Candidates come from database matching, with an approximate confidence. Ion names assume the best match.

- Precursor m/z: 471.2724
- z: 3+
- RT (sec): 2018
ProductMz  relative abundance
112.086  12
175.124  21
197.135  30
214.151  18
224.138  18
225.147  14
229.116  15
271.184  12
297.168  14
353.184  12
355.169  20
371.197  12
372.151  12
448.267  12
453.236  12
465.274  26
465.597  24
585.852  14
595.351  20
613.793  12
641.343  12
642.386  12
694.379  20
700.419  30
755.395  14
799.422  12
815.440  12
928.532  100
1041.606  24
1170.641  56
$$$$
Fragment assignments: 700.419: y6, 815.440: y7, 928.532: y8, 1041.606: y9, 1170.641: y10, 642.386: y11 2+, 371.197: b3, 224.138: b2-H2O, 353.184: b3-H2O, 694.379: b6-H2O, 214.151: a2, 465.274: prec-H2O 3+, 465.597: prec-NH3 3+, 229.116: int. LD, 372.151: int. DANA, 112.086: R-NH3 immonium
ID: QLELLDANAIRR 99%
Chemical formula: C60H106N20O19 | Monoisotopic mass: 1410.7943 Da | Cleavages seen: 6 of 11 | Protein match: Gamma-glutamylputrescine oxidoreductase (puuB, P37906) | Protein positions: 151-162 | Species: Escherichia coli | Precursor neutral mass: 1410.795 Da | Order not fixed by the main ion series: A7-R12

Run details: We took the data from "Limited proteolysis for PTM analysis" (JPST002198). Protein digestion was performed with trypsin. Measurements were performed with TripleTOF 5600 as the instrument.